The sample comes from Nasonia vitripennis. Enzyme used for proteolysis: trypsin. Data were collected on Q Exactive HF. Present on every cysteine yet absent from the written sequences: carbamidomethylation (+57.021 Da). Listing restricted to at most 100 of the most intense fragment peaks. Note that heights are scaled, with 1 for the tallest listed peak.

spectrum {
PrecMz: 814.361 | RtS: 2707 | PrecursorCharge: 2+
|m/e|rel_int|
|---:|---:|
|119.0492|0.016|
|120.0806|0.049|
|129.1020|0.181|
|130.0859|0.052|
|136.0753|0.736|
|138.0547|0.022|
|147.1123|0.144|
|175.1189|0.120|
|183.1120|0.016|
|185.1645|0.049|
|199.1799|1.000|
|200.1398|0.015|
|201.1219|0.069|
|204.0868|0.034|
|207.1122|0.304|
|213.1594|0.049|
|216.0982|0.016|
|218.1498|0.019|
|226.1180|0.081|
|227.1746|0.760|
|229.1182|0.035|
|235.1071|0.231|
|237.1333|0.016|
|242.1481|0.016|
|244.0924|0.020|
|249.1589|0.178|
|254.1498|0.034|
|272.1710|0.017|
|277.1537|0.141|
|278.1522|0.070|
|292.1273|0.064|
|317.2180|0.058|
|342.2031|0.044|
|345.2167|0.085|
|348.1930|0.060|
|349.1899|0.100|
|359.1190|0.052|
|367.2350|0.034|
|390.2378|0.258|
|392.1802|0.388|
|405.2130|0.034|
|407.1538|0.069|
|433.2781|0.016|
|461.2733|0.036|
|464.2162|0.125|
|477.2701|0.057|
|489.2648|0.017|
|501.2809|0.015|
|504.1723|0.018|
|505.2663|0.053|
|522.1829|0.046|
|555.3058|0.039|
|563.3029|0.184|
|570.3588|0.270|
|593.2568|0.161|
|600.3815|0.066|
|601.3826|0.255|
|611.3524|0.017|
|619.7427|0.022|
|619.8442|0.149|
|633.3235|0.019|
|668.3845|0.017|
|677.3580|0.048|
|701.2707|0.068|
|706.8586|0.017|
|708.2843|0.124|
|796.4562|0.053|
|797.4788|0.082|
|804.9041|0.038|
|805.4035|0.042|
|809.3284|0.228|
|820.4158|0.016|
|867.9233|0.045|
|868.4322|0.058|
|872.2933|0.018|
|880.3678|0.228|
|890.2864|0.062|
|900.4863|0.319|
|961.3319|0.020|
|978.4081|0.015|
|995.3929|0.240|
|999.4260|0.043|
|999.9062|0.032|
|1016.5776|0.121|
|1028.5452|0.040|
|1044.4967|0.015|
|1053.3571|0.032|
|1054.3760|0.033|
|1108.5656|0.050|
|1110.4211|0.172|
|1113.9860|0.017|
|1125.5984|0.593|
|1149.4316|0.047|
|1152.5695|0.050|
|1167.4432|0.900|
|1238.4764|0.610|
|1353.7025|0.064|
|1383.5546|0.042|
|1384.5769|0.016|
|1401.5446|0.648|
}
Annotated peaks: {"y1 +K": 147.11, "y2 +M": 278.15, "y3 +A": 349.19, "y4 +D": 464.22, "y5 +E": 593.26, "y6 +D": 708.28, "y7 +T": 809.33, "y8 +A": 880.37, "y9 +D": 995.39, "y10 +D": 1110.42, "y11 +G": 1167.44, "y12 +A": 1238.48, "y12^2": 619.74, "y13 +Y": 1401.54, "y13^2": 701.27, "b2 +II": 227.17, "b3 +Y": 390.24, "b4 +A": 461.27, "b6 +GD": 633.32, "y1-18": 129.10, "y1-17": 130.09, "y11-18": 1149.43, "a2": 199.18, "a4": 433.28, "int. YA-28": 207.11, "int. YA": 235.11, "int. AGD": 244.09, "int. IY-28": 249.16, "int. IY": 277.15, "int. YAG": 292.13, "int. IYA": 348.19, "int. AGDD": 359.12, "int. IYAG": 405.21, "int. YAGD": 407.15, "Y immonium": 136.08}
Top candidate: IIYAGDDATDEDAMK
Conf.: confident, 99%
Other candidates: none found
Chemical formula: C68H106N16O28S; Share of listed intensity explained: 64%; Source protein: Trehalose-6-phosphate synthase (100120006, A0A7M7IZH9); Location: 709-723; Organism: Nasonia vitripennis; Observed mass: 1626.707 Da; Order not shown by the fragments: none